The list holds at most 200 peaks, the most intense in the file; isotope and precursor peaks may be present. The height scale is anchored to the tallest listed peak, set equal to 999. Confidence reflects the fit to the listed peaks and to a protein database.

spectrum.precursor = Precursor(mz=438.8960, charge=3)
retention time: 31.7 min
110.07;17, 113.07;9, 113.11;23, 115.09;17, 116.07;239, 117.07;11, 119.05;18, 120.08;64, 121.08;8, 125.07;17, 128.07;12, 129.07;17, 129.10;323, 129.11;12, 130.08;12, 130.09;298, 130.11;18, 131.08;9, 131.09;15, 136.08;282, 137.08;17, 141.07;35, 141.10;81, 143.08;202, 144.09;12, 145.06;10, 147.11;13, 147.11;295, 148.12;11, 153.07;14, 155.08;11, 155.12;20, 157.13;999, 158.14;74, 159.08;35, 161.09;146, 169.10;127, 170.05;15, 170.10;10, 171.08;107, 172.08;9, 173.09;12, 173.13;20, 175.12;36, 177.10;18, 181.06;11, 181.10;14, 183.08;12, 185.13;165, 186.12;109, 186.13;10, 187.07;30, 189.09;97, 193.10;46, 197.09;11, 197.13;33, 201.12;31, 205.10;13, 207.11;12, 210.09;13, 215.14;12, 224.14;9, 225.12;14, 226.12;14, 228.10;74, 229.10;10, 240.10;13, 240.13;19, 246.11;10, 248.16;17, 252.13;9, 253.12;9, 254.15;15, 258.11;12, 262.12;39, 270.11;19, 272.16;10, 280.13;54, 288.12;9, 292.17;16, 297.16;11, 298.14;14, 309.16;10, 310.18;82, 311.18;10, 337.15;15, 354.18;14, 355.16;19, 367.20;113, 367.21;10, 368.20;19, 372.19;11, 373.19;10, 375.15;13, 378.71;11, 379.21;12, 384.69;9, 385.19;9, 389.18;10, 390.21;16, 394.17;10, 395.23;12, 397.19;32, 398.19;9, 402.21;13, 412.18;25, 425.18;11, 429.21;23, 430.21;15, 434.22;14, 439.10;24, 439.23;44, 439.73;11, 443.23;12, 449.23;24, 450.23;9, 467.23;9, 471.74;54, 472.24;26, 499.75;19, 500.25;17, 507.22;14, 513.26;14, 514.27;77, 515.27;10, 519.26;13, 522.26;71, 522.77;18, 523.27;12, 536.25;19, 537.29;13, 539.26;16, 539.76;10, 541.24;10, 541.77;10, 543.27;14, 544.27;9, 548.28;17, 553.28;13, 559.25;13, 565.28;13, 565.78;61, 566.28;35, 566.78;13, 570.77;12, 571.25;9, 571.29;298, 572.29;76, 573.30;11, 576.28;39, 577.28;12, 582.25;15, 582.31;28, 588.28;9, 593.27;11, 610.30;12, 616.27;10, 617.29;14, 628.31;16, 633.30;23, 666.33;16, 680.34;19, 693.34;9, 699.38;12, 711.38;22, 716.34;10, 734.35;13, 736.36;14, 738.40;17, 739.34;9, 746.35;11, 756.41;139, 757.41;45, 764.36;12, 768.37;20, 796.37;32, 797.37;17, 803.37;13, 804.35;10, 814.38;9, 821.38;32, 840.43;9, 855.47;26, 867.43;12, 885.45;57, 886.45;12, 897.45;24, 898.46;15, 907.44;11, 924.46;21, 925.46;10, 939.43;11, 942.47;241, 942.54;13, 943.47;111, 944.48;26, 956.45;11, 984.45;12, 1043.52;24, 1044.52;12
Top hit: AISGLEQDQPTR
Match confidence: 0.30
Other possibilities: GGRKNTNEFYK at M+1 (0.15); something unlisted (0.55)
Labelled peaks, assuming the first: {"157.13": "a(2)", "158.14": "a(2)+i", "175.12": "y(1)", "185.13": "b(2)", "186.13": "b(2)+i", "254.15": "b(3)-18", "272.16": "b(3)", "513.26": "y(9)-18(2+)", "522.26": "y(9)(2+)", "522.77": "y(9)(2+)+i", "523.27": "y(9)(2+)+2i", "565.78": "y(10)(2+)", "566.28": "y(10)(2+)+i", "566.78": "y(10)(2+)+2i", "924.46": "b(9)-18", "925.46": "b(9)-18+i", "942.47": "b(9)", "943.47": "b(9)+i", "944.48": "b(9)+2i", "1043.52": "y(9)", "1044.52": "y(9)+i"}

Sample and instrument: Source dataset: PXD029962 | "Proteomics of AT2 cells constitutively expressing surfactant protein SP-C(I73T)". Organism of origin: Mus musculus. Sample details: strain: C57BL/6J; material: isolated lung alveolar type 2 cells; genotype: wild type (WT/CreERT). The sample was digested using trypsin. Instrument and fragmentation method: Q Exactive HF, HCD.